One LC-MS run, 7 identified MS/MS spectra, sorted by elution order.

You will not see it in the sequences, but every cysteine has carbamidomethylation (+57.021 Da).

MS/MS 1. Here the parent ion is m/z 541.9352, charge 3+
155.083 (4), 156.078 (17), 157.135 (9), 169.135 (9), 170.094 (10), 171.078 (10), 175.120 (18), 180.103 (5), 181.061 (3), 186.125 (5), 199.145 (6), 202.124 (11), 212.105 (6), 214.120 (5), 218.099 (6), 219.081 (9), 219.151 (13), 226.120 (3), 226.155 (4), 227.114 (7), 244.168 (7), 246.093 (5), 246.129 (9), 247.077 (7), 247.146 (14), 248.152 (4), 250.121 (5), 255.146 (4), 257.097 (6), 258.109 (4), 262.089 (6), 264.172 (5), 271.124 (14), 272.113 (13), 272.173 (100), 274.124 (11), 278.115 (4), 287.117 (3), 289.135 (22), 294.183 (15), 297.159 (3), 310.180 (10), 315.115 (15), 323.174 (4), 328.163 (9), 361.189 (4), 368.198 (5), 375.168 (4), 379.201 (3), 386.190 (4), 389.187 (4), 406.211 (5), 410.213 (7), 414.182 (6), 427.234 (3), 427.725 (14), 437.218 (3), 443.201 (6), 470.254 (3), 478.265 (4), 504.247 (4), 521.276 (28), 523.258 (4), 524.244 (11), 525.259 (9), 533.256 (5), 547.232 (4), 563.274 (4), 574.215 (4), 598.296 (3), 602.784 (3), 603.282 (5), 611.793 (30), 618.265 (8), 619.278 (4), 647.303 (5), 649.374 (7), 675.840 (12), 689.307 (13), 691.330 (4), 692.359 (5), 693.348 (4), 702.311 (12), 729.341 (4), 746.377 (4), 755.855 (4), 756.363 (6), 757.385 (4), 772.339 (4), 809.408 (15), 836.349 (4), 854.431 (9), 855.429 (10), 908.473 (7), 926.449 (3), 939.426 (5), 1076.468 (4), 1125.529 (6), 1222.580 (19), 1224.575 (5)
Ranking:
  LCKPGCVCKPNYK (prob. 99%)
Matched intensity: 27%
Order not shown by the fragments: G5-C6, P10-N11, Y12-K13
What each peak is:
y2: 310.180
y4: 521.276
y5: 649.374
y6: 809.408
y7: 908.473
y9: 1125.529
y9++: 563.274
y10: 1222.580
y10++: 611.793
y11++: 675.840
y12++: 755.855
b2: 274.124
y3-H2O: 406.211
y4-NH3: 504.247
y10-NH3++: 603.282
a2: 246.129
PGC internal: 315.115
PNY internal: 375.168
CKP internal: 386.190
PGCV internal: 414.182
PGCVC internal: 574.215
PGCVCK internal: 702.311
y12++ M+1: 756.363

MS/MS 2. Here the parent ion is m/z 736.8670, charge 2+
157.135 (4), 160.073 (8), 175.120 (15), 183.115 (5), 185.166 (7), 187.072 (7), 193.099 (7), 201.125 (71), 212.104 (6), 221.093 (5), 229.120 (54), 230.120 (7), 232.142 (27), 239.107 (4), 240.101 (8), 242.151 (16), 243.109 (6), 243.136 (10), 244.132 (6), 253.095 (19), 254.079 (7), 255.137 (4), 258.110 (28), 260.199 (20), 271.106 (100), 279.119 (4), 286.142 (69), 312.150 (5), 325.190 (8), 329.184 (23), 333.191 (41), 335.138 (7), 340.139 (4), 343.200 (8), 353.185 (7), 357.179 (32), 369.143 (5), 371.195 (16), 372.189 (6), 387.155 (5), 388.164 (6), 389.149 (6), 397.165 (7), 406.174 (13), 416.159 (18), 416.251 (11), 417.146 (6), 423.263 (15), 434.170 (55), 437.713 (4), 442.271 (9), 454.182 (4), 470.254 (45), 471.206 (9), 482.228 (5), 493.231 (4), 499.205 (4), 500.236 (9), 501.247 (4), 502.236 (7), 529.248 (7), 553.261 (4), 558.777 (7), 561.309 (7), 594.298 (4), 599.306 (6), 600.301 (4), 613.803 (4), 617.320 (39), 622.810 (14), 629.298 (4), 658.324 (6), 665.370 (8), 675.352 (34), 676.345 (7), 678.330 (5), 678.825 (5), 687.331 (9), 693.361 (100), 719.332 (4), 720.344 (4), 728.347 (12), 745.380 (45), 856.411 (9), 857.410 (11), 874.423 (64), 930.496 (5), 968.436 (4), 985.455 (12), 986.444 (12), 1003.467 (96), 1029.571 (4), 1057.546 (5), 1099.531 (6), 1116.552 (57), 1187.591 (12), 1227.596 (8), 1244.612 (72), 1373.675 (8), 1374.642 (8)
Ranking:
  VEGALEEQFHTGR (prob. 99%)
Matched intensity: 52%
Protein match: 40S ribosomal protein S8 (RpS8, Q5UAN6)
Taxon: Bombyx mori
Order not shown by the fragments: none
What each peak is:
y1: 175.120
y2: 232.142
y3: 333.191
y4: 470.254
y5: 617.320
y6: 745.380
y7: 874.423
y7++: 437.713
y8++: 502.236
y9: 1116.552
y9++: 558.777
y10: 1187.591
y10++: 594.298
y11: 1244.612
y11++: 622.810
y12++: 687.331
b2: 229.120
b3: 286.142
b4: 357.179
b6: 599.306
b7: 728.347
b8: 856.411
y8-H2O++: 493.231
y9-NH3: 1099.531
y11-H2O++: 613.803
y12-H2O++: 678.330
a2: 201.125
a4: 329.184
EG internal: 187.072
EQ-H2O internal: 240.101
GAL internal: 242.151
LE internal: 243.136
EQ internal: 258.110
EEQ-H2O internal: 369.143
EGAL internal: 371.195
EEQ internal: 387.155
LEEQ internal: 500.236
y12-H2O++ M+1: 678.825

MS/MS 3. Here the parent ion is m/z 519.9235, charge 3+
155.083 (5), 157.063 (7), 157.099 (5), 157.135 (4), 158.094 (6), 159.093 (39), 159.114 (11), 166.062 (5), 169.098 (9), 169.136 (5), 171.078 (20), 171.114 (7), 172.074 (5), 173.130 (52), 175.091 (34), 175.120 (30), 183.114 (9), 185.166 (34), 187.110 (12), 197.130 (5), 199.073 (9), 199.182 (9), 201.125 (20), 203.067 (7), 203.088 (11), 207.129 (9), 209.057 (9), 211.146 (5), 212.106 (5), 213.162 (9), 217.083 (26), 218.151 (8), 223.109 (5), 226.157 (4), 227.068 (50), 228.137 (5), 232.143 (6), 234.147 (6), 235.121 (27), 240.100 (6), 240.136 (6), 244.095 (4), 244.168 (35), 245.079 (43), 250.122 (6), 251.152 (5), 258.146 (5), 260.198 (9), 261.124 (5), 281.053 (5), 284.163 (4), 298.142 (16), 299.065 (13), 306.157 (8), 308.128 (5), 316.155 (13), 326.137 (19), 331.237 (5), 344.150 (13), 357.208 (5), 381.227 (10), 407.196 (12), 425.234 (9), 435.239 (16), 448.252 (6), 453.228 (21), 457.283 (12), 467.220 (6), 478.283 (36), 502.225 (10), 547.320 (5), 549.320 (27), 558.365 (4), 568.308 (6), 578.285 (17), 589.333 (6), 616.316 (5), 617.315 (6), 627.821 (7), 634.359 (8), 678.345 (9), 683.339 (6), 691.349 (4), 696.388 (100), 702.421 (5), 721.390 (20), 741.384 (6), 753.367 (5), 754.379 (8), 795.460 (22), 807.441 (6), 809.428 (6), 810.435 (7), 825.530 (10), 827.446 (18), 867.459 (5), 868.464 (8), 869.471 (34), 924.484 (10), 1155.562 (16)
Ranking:
  AMTVGNDPERGPWK (prob. 90%)
Matched intensity: 14%
Protein match: Peptidase M3A/M3B catalytic domain-containing protein (A0A8R1WQU7)
Taxon: Bombyx mori
Order not shown by the fragments: A1-M2, G5-D7, P8-K14
What each peak is:
y7: 869.471
y7++: 435.239
y10: 1155.562
y10++: 578.285
y11++: 627.821
y12++: 678.345
b2: 203.088
a2: 175.091
W immonium: 159.093

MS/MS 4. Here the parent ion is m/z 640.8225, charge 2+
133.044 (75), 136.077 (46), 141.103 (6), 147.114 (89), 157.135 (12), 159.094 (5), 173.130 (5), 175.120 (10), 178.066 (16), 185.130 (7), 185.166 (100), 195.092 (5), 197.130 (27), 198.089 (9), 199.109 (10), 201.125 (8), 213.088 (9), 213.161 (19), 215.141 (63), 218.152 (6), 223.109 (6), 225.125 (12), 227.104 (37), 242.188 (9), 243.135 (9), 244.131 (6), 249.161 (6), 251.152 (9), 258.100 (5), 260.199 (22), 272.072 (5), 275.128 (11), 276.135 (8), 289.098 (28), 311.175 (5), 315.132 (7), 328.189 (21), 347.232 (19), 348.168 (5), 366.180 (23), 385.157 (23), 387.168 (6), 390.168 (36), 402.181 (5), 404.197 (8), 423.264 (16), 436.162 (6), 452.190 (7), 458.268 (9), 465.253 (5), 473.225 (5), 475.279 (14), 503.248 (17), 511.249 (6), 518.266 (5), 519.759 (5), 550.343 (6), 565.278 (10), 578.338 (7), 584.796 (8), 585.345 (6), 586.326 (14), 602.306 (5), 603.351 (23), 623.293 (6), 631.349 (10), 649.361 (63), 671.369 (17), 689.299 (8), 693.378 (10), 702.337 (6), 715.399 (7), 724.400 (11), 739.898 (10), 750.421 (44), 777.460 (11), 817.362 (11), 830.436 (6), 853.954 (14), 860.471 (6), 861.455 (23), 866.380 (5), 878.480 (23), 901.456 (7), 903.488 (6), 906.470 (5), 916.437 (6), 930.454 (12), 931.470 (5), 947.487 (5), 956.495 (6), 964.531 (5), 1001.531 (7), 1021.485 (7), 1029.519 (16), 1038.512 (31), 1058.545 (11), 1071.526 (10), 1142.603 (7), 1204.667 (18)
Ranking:
  ELCQFQQSIK (prob. 99%)
Matched intensity: 36%
Protein match: Oligomycin sensitivity conferral protein (733114, Q1HPX2)
Taxon: Bombyx mori
Order not shown by the fragments: E1-L2
What each peak is:
y1: 147.114
y2: 260.199
y3: 347.232
y5: 603.351
y6: 750.421
y7: 878.480
y8: 1038.512
y8++: 519.759
b2: 243.135
y2-H2O: 242.188
y4-NH3: 458.268
y5-H2O: 585.345
y5-NH3: 586.326
y7-H2O: 860.471
y7-NH3: 861.455
y8-NH3: 1021.485
y8-NH3++: 511.249
b2-H2O: 225.125
b3-H2O: 385.157
a2: 215.141
LCQ internal: 402.181
QFQ internal: 404.197
C(cam) immonium: 133.044
Probable co-eluting peptide: LVDLHHGEQLKPEYLK (3+, m/z 640.36): b2 213.161, b3 328.189, y3 423.264, b5 578.338, y5 649.361, b6 715.399, y6 777.460, b8 901.456, b9 1029.519, b10 1142.603, y10 1204.667

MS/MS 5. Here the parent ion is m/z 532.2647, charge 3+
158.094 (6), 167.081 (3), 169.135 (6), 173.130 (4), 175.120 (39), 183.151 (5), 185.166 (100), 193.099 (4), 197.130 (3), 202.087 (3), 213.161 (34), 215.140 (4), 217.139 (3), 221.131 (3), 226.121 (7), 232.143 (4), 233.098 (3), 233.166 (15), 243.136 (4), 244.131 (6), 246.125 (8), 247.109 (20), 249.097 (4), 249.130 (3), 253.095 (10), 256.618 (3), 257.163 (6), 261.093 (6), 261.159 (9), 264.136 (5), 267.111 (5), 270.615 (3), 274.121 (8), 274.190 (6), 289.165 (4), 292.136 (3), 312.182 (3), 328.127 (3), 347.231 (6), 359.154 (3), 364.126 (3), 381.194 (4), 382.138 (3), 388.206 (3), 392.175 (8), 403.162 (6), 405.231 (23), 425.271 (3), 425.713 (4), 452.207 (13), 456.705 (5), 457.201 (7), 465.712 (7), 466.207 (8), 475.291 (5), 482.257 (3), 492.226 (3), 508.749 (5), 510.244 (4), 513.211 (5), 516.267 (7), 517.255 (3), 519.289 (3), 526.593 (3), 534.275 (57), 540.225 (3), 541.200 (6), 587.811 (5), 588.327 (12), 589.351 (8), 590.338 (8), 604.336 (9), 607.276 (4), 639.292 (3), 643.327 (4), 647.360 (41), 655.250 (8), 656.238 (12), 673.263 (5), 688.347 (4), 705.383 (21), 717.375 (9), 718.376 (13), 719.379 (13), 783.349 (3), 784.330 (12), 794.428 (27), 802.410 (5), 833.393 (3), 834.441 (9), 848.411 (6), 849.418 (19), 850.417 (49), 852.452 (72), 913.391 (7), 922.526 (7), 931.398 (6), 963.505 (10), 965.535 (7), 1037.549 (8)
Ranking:
  QYEHDKFIEMVR (prob. 99%)
Matched intensity: 35%
Protein match: T-complex protein 1 subunit epsilon (101743807, A0A8R1WPM8)
Taxon: Bombyx mori
Order not shown by the fragments: Q1-E3
What each peak is:
y1: 175.120
y2: 274.190
y3: 405.231
y4: 534.275
y5: 647.360
y6: 794.428
y7: 922.526
y8: 1037.549
y9++: 587.811
b5: 673.263
y1-NH3: 158.094
y2-NH3: 257.163
y3-NH3: 388.206
y4-H2O: 516.267
y10-H2O++: 643.327
b2-H2O: 274.121
b3-H2O: 403.162
b4-H2O: 540.225
b4-H2O++: 270.615
b5-H2O: 655.250
b5-NH3: 656.238
b5-H2O++: 328.127
b6-H2O: 783.349
b6-NH3: 784.330
b6-H2O++: 392.175
b7-NH3: 931.398
b7-H2O++: 465.712
b7-NH3++: 466.207
a2: 264.136
parent-NH3+++: 526.593
EHD-H2O internal: 364.126
HDK internal: 381.194
EHD internal: 382.138
Probable co-eluting peptide: VIFTEQTVK (2+, m/z 532.81): b2 213.161, y3 347.231, y4 475.291, y5 604.336, y6 705.383, y7 852.452, y8 965.535

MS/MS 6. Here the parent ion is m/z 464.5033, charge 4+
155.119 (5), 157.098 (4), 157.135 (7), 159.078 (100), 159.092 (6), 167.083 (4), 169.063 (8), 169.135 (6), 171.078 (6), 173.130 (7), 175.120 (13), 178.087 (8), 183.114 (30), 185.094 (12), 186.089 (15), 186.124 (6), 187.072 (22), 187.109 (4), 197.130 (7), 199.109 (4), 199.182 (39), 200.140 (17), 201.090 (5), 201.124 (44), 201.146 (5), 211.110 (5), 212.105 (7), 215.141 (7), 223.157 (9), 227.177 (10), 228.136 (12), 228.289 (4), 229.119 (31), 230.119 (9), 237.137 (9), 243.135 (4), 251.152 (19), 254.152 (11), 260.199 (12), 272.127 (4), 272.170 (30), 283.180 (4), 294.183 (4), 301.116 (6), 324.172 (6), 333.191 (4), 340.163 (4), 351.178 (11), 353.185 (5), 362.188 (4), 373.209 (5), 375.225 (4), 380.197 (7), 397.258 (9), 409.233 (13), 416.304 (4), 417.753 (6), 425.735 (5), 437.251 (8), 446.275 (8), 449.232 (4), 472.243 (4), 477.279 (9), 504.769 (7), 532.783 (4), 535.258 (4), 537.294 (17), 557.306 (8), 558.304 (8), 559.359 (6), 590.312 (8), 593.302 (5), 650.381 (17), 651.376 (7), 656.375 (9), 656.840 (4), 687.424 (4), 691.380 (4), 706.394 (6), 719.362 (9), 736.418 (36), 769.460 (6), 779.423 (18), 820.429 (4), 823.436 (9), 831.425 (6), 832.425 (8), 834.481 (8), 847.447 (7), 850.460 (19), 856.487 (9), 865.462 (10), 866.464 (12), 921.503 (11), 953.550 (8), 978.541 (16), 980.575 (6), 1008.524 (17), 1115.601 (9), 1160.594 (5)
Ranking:
  IDANINVHLEPNQHIK (prob. 90%)
Matched intensity: 18%
Protein match: Spherulin-2A (A0A8R2AFG3)
Taxon: Bombyx mori
Order not shown by the fragments: I1-D2, A3-V7, P11-Q13, I15-K16
What each peak is:
y2: 260.199
y3: 397.258
y6: 736.418
y7: 865.462
y8: 978.541
y9: 1115.601
y9++: 558.304
b2: 229.119
y7-H2O: 847.447
b2-H2O: 211.110
b12-H2O++: 656.840
a2: 201.124
Probable co-eluting peptide: SAILSAAELQHPR (3+, m/z 464.93): b2 159.078, y1 175.120, y3 409.233, y4 537.294, y5 650.381, y6 779.423, y7 850.460, b9 856.487, y9 1008.524

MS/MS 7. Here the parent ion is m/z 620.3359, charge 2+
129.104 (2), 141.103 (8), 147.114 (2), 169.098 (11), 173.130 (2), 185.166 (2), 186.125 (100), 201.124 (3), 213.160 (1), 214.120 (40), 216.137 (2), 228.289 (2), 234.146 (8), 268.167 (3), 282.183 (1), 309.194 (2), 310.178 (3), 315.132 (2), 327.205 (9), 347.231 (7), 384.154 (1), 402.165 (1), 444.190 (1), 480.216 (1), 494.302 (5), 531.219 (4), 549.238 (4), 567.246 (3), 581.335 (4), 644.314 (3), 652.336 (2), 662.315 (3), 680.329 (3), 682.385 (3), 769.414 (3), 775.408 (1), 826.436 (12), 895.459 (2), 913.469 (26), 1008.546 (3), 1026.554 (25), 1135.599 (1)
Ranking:
  NVLSGSTSFISK (prob. 99%)
Matched intensity: 83%
Order not shown by the fragments: N1-V2
What each peak is:
y1: 147.114
y2: 234.146
y3: 347.231
y4: 494.302
y5: 581.335
y6: 682.385
y7: 769.414
y8: 826.436
y9: 913.469
y10: 1026.554
b2: 214.120
b3: 327.205
y1-H2O: 129.104
y2-H2O: 216.137
y9-H2O: 895.459
y10-H2O: 1008.546
b3-H2O: 309.194
b3-NH3: 310.178
a2: 186.125
LS-CO internal: 173.130
VL-CO internal: 185.166
LS internal: 201.124
VL internal: 213.160

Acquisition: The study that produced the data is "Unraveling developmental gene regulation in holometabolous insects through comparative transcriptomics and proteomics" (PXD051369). This sample is of Bombyx mori origin. The digest was prepared with trypsin. Spectra were recorded on Orbitrap Exploris 480 using HCD fragmentation.